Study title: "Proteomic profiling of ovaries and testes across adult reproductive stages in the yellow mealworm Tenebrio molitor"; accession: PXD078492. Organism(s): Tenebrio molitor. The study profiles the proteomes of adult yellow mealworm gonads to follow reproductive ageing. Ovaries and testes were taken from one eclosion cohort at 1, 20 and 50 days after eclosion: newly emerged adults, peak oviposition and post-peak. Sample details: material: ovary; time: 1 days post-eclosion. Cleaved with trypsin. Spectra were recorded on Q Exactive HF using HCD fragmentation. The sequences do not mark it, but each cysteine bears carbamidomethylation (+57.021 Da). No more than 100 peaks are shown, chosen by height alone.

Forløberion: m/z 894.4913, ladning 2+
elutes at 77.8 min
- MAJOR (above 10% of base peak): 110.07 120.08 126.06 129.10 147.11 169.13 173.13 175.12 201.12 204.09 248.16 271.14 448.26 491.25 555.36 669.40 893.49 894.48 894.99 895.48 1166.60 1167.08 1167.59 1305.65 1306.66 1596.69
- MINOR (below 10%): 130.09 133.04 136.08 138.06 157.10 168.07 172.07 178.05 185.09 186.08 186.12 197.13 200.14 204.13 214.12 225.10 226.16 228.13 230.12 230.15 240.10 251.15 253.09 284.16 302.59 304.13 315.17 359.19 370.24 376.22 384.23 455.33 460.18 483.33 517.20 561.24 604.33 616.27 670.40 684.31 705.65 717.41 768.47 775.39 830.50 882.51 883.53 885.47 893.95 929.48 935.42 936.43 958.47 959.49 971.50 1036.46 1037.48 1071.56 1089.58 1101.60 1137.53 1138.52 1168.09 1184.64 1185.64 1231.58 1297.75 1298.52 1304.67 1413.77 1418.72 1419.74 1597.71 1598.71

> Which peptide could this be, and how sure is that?
KAGLISESGDILIDQTK
Certainty: high, 99%

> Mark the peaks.
p(2+): 894.48
y(1)-H2O: 129.10
p(2+) isotope: 894.99
y(12): 1305.65
y(1): 147.11
y(4): 491.25
y(12) isotope: 1306.66
y(2): 248.16
y(1)-NH3: 130.09
b(5): 483.33
b(11): 1071.56
y(3)-NH3: 359.19
y(5): 604.33
b(12): 1184.64
p-H2O(2+): 885.47
a(5): 455.33
y(6): 717.41
b(4): 370.24
b(10): 958.47
y(13): 1418.72
y(3): 376.22
b(2): 200.14
y(10): 1089.58
b(12) isotope: 1185.64
y(7): 830.50
y(2)-H2O: 230.15
b(13): 1297.75

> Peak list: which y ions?
y1, y2, y3, y4, y5, y6, y7, y10, y12 and y13.

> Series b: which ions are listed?
b2, b4, b5, b10, b11, b12 and b13.

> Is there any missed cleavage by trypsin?
1, on the C-terminal side of K1.

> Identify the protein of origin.
Uncharacterized protein (GEV33_007342, A0A8J6LIX2), residues 193 to 209; the same sequence is also encoded elsewhere (other genes: 1).